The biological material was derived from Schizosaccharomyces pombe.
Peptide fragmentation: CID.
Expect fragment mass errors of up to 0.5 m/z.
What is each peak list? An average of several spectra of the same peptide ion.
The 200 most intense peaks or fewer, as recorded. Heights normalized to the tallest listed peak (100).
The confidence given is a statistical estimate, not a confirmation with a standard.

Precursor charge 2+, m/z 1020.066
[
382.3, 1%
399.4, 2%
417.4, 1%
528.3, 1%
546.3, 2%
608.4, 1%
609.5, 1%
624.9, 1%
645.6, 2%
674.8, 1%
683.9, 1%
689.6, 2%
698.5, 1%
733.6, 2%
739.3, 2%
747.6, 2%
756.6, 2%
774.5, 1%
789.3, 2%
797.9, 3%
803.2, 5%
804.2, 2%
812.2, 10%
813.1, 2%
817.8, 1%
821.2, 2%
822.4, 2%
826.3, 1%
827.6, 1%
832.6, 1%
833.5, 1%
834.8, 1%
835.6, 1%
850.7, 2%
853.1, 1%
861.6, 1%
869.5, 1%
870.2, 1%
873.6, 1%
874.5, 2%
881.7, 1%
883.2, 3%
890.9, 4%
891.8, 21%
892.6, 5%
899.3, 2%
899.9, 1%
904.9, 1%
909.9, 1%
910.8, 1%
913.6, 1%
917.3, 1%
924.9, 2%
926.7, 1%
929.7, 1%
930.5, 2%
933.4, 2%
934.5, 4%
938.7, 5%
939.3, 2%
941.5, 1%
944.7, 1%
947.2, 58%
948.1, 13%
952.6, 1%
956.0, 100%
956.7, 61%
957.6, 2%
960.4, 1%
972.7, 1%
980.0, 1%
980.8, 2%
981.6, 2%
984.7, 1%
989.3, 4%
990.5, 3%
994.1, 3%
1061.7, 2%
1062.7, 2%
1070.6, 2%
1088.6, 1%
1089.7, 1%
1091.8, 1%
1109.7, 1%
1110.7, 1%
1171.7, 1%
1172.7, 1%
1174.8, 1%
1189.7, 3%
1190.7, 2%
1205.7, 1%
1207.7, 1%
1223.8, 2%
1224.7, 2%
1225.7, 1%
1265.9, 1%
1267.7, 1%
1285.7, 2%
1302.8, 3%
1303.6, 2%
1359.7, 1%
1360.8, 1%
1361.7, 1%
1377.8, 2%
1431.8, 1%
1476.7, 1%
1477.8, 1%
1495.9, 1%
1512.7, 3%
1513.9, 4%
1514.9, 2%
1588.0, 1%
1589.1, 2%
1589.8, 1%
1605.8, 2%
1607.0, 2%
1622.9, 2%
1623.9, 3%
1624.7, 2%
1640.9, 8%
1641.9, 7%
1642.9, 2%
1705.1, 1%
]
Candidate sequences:
1. ELRPLQITSAREVEVGGGK (99%)
PTMs: none; Chemical formula: C87H151N27O29; Cleavages seen: 7 of 18; Protein: Small ribosomal subunit protein eS7 (rps7, Q10101); Residues: 39-57
Fragment assignments:
y18(2+) 956.0
b18(2+) 947.2
b14(2+) or y16-H2O(2+) 812.2
y16 1640.9
y16 M+1 1641.9
b8-NH3 934.5
y13 1302.8
y16-NH3 1623.9
y12 1189.7
y16(2+) 821.2
b13(2+) 747.6
y12 M+1 1190.7
b7 850.7
y8-H2O 756.6
y17(2+) 899.3